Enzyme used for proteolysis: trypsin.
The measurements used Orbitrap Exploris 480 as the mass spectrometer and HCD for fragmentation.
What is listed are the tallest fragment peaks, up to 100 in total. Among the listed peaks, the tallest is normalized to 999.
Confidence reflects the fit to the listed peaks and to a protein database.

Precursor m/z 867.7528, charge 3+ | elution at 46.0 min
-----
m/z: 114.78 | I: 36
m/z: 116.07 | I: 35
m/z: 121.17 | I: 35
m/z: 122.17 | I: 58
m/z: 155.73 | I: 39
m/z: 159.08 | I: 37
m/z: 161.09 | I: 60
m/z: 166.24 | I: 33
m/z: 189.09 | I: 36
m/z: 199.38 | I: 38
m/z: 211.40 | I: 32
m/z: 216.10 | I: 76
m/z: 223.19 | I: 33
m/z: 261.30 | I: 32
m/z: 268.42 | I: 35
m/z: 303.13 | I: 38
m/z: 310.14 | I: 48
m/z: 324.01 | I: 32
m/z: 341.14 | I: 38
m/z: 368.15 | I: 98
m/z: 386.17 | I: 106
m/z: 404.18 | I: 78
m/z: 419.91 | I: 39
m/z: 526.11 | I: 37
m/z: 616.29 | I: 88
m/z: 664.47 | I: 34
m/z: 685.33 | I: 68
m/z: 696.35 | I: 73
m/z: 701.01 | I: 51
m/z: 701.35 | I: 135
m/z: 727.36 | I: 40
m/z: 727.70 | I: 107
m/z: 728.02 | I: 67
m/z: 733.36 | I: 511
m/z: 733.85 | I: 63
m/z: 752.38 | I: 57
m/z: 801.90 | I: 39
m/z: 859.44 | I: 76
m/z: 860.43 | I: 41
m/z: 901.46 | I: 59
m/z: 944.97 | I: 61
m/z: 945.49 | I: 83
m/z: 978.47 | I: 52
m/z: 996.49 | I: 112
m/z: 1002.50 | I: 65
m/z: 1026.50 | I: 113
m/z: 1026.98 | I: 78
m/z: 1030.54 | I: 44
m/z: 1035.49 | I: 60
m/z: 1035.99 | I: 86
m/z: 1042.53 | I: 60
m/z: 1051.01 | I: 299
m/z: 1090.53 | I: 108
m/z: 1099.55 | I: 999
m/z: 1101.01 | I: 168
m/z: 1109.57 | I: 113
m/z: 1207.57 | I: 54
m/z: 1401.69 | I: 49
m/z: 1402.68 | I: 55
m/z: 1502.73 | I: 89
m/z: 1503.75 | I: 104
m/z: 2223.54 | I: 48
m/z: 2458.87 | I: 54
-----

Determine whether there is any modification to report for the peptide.
No, nothing to report.

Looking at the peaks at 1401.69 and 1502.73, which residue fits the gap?
Difference 101.04, in line with threonine (T) (residue mass 101.05).

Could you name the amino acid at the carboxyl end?
K = lysine.

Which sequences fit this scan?
1. STGGTPPDSSLVTYELHSRPEQDK (99%)

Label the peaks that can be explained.
616.29 y5; 859.44 y7; 996.49 y8; 1109.57 y9; 1401.69 y11; 701.35 y11^2; 1502.73 y12; 901.46 y15^2; 944.97 y16^2; 1002.50 y17^2; 1051.01 y18^2; 1099.55 y19^2; 189.09 b2; 303.13 b4; 404.18 b5; 978.47 y8-H2O; 1090.53 y19-H2O^2; 386.17 b5-H2O; 161.09 a2; 159.08 internal-TG; 216.10 internal-TGG; 310.14 internal-PPD; 1402.68 y11+i

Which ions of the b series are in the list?
b2, b4 and b5.

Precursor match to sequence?
The deviation from the calculated m/z of 867.7524 is +0.4 ppm.

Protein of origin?
Dynactin subunit 2 (Dctn2, Q6AYH5), residues 195 to 218.